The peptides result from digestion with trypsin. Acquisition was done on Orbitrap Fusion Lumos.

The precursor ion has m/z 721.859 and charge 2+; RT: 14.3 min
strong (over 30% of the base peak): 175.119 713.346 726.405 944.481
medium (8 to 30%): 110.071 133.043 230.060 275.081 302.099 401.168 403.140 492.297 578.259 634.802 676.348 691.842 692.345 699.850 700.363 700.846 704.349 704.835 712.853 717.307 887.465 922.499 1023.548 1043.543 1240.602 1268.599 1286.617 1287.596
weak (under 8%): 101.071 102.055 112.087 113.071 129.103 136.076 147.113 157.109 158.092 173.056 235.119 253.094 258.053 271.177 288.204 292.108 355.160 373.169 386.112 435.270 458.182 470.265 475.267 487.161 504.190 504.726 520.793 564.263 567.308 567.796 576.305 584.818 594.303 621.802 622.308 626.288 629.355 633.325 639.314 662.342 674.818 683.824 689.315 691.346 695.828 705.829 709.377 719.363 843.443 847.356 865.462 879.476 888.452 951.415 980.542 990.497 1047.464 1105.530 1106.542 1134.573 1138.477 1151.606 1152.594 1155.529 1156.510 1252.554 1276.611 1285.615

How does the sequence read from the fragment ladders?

The precursor's neutral mass is 1441.703 Da, given m/z 721.859 and charge 2+.

y ladder (C-terminus first), start = water + proton (19.018):
y1 175.119: +156.101 = R
y2 288.204: +113.085 = L/I
y3 435.270: +147.066 = F
y4 492.297: +57.027 = G
y5 629.355: +137.058 = H
y6 726.405: +97.050 = P
Last y ion to MH+: 716.31 = a stretch that the mass alone does not identify

b series, read from the N-terminus, beginning at a proton (1.007):
b2 275.081: +274.074 = maybe C(+57.02) + N; order not shown
b3 403.140: +128.059 = Q
b4 504.190: +101.050 = T
b6 717.307: +213.117 = maybe G + R, or N + V; order not shown
b8 951.415: +234.108 = maybe A + Y, or F + S, or H + P; order not shown
b? 1268.599: +317.184 = a stretch that the mass alone does not identify
Subtract the last b ion from the whole peptide (MH+, less water): 156.10 = R

That gives [274.074 Da]QT[213.117 Da]PHGFLR; these steps do not settle the rest. L is written for L/I.

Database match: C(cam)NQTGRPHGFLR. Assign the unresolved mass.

Gap 274.074 -> C(cam)N (274.074)
Gap 213.117 -> GR (213.123)
Calculated mass 1441.700 Da; observed 1441.703 Da.

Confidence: near certain, 99%
Peak assignments: 101.071 Q immonium | 110.071 H immonium | 112.087 R-NH3 immonium | 133.043 a1 | 157.109 y1-H2O | 158.092 y1-NH3 | 175.119 y1 | 235.119 internal PH | 258.053 b2-NH3 | 271.177 y2-NH3 | 275.081 b2 | 288.204 y2 | 386.112 b3-NH3 | 403.140 b3 | 435.270 y3 | 470.265 y8²⁺ | 475.267 y4-NH3 | 487.161 b4-NH3 | 492.297 y4 | 504.190 b4 | 504.726 b9²⁺ | 520.793 y9²⁺ | 576.305 y10-NH3²⁺ | 578.259 b10²⁺ | 584.818 y10²⁺ | 626.288 b11-NH3²⁺ | 629.355 y5 | 633.325 y11-NH3²⁺ | 634.802 b11²⁺ | 689.315 a6 | 709.377 y6-NH3 | 712.853 precursor-H2O²⁺ | 713.346 precursor-NH3²⁺ | 717.307 b6 | 726.405 y6 | 922.499 y8-NH3 | 951.415 b8 | 1023.548 y9-NH3 | 1138.477 b10-NH3 | 1151.606 y10-NH3 | 1155.529 b10 | 1240.602 a11 | 1268.599 b11